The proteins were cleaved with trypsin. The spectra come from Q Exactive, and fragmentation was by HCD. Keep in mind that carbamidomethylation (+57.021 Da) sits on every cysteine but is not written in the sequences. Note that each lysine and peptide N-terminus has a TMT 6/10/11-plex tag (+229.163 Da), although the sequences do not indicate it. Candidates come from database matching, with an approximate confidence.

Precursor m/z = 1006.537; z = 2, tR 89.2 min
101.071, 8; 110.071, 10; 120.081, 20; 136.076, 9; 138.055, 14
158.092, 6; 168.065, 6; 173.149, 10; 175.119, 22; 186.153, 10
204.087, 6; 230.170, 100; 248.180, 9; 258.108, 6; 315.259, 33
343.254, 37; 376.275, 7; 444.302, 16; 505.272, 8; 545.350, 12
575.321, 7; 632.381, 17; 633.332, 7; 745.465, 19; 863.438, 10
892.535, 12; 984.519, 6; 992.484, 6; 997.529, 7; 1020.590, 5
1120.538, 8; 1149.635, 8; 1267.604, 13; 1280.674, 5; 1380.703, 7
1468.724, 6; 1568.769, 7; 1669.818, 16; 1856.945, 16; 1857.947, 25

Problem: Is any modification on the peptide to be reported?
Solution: The answer is no.

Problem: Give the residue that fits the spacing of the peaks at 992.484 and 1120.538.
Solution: Measured gap 128.054 versus residue mass 128.059: a match to glutamine (Q).

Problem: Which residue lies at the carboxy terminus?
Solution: Arginine, symbol R.

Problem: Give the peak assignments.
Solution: 175.12 is y1+, 505.27 is y5+, 633.33 is y6+, 863.44 is y8+, 992.48 is y9+, 1120.54 is y10+, 1267.60 is y11+, 1380.70 is y12+, 1568.77 is y14+, 1669.82 is y15+, 343.25 is b1+, 444.30 is b2+, 545.35 is b3+, 632.38 is b4+, 745.47 is b5+, 892.54 is b6+, 1020.59 is b7+, 1149.64 is b8+, 1280.67 is b9+, 158.09 is y1-NH3+, 315.26 is a1+, 997.53 is prec-H2O++, 258.11 is internal QE, 101.07 is imm. Q, 120.08 is imm. F, 230.17 is intact tag

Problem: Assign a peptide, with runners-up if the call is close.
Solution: ITTSLFQEMVQAASTR [0.99]

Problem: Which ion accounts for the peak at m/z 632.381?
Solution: m/z 632.381 corresponds to b4+, i.e. the first 4 residues (ITTS), charge 1+.

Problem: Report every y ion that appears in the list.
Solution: y1, y5, y6, y8, y9, y10, y11, y12, y14 and y15.

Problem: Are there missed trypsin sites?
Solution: None were missed.